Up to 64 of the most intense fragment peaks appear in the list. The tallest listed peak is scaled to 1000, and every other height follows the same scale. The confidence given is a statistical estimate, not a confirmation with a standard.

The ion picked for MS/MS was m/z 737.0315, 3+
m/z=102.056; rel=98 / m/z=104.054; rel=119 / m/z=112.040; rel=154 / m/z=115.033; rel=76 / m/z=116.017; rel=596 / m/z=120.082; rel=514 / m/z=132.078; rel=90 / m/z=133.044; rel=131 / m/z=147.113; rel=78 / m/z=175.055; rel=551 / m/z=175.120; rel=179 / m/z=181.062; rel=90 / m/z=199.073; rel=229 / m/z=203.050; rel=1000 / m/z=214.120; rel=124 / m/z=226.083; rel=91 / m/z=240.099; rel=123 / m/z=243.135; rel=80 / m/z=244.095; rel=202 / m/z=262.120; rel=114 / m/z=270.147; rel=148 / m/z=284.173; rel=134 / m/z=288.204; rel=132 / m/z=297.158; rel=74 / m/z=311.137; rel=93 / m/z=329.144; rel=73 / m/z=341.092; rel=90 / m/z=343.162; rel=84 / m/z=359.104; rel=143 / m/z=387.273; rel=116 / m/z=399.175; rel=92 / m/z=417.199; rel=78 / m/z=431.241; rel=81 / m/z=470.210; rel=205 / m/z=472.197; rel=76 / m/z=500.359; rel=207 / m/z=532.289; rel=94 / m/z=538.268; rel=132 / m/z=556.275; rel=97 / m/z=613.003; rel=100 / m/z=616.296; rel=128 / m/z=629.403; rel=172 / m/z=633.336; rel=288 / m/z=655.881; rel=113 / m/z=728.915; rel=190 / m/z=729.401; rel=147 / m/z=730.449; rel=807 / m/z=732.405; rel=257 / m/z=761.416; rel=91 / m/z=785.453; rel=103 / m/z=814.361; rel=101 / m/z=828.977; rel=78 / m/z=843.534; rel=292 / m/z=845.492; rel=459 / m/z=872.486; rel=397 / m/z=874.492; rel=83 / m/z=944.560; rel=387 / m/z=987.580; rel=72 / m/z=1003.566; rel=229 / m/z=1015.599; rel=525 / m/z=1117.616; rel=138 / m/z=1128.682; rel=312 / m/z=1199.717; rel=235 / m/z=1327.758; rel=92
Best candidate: (carb)-MMC(cam)SSLEQALAVLVTTFHK (0.90)
Modifications: carbamylation on the N-terminus and carbamidomethylation on C3; Elemental formula: C95H157N25O29S3; Calculated monoisotopic mass: 2208.0741 Da; Precursor mass error: -0.7 ppm; Intensity explained: 43%; Protein match: Protein S100-A2 (S100A2, P29034); Protein positions: 1-19; Order not shown by the fragments: M2-C3, E7-Q8
Annotated peaks: 175.055 = b1, 1015.599 = y9, 120.082 = immonium F, 845.492 = y7, 872.486 = y16^2+, 944.560 = y8, 1128.682 = y10, 633.336 = y5, 732.405 = y6, 1199.717 = y11, 728.915 = y13^2+, 284.173 = y2, 133.044 = immonium C(cam), 104.054 = immonium M, 655.881 = y12-17^2+, 785.453 = y14^2+, 102.056 = immonium E, 532.289 = y4, 311.137 = internal EQA-18, 431.241 = y3, 417.199 = internal SSLE, 147.113 = y1, 828.977 = y15^2+, 329.144 = internal EQA

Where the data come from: The sample originates from Homo sapiens. The sample: material: cell line; clinical group: cervical cancer; strain: ME180. Proteolytic enzyme: trypsin. Dissociation method: HCD.